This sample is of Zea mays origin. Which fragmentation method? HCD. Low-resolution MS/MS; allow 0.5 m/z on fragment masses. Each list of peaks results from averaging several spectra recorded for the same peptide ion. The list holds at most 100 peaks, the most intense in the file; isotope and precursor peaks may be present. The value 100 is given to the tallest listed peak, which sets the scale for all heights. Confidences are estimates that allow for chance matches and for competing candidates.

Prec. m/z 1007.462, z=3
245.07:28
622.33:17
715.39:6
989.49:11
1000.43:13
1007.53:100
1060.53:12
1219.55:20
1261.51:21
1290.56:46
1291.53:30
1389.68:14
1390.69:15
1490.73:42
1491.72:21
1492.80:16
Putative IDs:
1. DEESKGDEQQDLGVTVDDDLVQEDTLK: tentative
Ion assignments:
y11+	1290.56
y13+	1490.73
y11+ isotope	1291.53
b2+	245.07
b11+	1261.51
y13+ isotope	1491.72
y12+	1389.68
b9-H2O+	1000.43
y9+	1060.53
y6-H2O+	715.39